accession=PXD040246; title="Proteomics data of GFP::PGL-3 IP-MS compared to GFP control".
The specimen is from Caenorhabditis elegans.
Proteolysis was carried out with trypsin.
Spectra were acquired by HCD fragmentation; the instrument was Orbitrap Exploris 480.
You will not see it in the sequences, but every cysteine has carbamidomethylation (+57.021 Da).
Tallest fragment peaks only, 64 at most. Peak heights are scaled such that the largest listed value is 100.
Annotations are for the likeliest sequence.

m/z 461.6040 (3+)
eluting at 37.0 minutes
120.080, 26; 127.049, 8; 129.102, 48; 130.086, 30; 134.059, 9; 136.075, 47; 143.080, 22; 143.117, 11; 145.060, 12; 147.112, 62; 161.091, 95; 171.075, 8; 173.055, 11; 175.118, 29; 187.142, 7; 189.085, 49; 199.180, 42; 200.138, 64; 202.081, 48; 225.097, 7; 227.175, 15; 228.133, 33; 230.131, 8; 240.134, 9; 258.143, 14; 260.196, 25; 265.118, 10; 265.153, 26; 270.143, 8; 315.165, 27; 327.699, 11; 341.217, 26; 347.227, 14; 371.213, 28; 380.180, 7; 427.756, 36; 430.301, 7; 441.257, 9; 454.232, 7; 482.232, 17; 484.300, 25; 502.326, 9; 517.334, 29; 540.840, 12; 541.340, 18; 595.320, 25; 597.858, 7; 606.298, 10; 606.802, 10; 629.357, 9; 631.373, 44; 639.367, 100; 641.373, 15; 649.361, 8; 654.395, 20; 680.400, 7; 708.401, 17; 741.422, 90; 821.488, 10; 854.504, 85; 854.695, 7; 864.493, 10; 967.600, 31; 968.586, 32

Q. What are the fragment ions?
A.
147.112	y1+
260.196	y2+
187.142	y3++
430.301	y4+
517.334	y5+
654.395	y6+
327.699	y6++
741.422	y7+
371.213	y7++
854.504	y8+
427.756	y8++
967.600	y9+
484.300	y9++
540.840	y10++
597.858	y11++
641.373	y12++
189.085	b2+
129.102	y1-H2O+
130.086	y1-NH3+
171.075	b2-H2O+
161.091	a2+
127.049	int(SG-H2O)
145.060	int(SG)
199.180	int(LL-CO)
200.138	int(NL-CO)
202.081	int(SN)
225.097	int(SH)
227.175	int(LL)
228.133	int(NL)
240.134	int(SGI-H2O)
258.143	int(SGI)
315.165	int(SNL)
341.217	int(NLL)

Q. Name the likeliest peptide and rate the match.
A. TSNLLISHSGILK [99%]